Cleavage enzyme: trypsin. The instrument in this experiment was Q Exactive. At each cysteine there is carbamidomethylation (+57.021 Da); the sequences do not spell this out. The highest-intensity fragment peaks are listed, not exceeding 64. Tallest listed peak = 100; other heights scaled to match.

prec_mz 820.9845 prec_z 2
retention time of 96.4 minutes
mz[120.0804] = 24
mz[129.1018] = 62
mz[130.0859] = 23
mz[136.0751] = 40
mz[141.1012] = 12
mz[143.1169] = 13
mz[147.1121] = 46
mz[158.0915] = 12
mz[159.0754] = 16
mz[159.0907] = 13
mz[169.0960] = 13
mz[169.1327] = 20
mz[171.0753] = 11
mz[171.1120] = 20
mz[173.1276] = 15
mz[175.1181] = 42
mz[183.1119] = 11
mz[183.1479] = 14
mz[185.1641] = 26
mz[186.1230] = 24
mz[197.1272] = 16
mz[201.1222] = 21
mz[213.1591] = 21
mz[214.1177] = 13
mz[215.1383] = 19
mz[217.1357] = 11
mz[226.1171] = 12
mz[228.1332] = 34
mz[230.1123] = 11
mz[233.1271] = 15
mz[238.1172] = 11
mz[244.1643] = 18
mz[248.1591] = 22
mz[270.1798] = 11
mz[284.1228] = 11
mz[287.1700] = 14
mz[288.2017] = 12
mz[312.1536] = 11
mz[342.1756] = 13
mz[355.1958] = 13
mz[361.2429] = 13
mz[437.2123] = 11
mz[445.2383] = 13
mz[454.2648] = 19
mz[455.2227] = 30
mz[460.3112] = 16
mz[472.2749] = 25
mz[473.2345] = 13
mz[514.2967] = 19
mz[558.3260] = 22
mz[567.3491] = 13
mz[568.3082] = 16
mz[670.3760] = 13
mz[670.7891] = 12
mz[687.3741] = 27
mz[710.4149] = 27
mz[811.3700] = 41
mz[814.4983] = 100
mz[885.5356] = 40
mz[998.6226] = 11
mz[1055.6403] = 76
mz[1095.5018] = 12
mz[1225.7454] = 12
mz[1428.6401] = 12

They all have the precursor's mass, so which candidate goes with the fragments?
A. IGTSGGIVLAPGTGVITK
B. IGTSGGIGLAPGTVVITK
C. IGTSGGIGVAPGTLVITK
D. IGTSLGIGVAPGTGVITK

The answer is IGTSGGIGLAPGTVVITK, option B. In terms of matched b and y ions, the counts are 8 for A, 11 for B, 9 for C and 6 for D.

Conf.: firm, 99%
Annotation: 129.1018 is y1-H2O; 130.0859 is y1-NH3; 143.1169 is a2; 147.1121 is y1; 171.1120 is b2; 226.1171 is int(APG); 228.1332 is int(GGI); 244.1643 is a3; 248.1591 is y2; 355.1958 is int(PGTV); 361.2429 is y3; 445.2383 is a6; 454.2648 is int(PGTVV); 455.2227 is b6-H2O; 460.3112 is y4; 473.2345 is b6; 567.3491 is int(PGTVVI); 568.3082 is b7-H2O; 814.4983 is y8; 885.5356 is y9; 998.6226 is y10; 1055.6403 is y11; 1225.7454 is y13